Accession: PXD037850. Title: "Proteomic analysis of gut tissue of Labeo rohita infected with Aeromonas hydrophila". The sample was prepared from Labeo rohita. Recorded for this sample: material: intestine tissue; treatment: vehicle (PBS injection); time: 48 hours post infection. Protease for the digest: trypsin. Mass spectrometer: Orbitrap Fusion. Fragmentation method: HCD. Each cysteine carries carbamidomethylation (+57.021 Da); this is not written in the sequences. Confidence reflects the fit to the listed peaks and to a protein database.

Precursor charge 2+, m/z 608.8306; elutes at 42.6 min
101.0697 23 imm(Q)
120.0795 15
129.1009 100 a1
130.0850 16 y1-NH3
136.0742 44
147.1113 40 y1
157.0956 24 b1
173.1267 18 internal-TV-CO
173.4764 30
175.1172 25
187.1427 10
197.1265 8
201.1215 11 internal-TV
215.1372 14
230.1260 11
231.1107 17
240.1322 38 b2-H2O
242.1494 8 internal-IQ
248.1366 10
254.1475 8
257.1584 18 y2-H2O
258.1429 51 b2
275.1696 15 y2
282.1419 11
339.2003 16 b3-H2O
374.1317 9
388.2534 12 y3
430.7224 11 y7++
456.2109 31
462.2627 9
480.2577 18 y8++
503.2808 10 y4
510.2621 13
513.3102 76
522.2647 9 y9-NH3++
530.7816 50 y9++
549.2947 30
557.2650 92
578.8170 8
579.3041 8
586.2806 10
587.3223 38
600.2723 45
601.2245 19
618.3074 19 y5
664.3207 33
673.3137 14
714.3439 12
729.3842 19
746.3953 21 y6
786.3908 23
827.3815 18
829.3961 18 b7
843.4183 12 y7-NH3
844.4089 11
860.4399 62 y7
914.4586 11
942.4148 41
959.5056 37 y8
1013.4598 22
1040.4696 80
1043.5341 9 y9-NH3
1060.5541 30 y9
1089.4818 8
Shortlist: {"(+43.01)-ITVNKDDIQK": "fairly high, 90%"}
Chemical formula: C51H89N15O19
Calculated mass: 1215.6459 Da
Precursor mass error: +0.6 ppm
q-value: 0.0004
Source protein: Myosin-11-like isoform X1 (ROHU_015601, A0A498NNZ3)
Protein positions: 68-77
Taxon: Labeo rohita
Order taken from the database: none